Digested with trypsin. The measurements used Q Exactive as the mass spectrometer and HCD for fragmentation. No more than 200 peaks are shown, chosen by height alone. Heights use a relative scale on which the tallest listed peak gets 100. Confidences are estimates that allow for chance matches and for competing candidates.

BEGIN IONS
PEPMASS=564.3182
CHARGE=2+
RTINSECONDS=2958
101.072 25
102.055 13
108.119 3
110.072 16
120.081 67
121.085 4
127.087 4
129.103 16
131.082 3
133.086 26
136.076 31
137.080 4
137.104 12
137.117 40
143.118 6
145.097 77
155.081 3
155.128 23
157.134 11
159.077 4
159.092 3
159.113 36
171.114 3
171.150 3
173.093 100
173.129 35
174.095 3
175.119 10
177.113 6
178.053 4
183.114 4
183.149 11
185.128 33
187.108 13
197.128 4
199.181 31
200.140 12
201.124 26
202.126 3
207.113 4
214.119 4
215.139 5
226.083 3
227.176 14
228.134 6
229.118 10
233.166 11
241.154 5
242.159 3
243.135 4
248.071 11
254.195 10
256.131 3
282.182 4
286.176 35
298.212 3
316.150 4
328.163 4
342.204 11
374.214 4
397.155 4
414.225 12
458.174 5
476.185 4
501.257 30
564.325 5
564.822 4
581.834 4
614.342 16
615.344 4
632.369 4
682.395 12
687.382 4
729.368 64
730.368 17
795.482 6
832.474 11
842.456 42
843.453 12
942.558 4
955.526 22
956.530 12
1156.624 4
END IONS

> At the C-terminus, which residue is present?
Lysine, symbol K.

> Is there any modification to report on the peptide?
The answer is yes: carbamidomethylation on C8 and a heavy SILAC label on K10.

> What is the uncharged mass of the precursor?
1126.622 Da [(m/z − 1.00728) × 2].

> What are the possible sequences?
TALLDISC[Carbamidomethyl]VK[Label:13C(6)15N(2)] (99%)

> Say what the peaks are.
155.128 y1, 254.195 y2, 414.225 y3, 501.257 y4, 614.342 y5, 729.368 y6, 842.456 y7, 173.093 b2, 286.176 b3, 137.117 y1-H2O, 155.081 b2-H2O, 145.097 a2, 298.212 int. ALL, 316.150 int. DIS, 342.204 int. LLD, 174.095 b2 isotope, 615.344 y5 isotope, 730.368 y6 isotope, 843.453 y7 isotope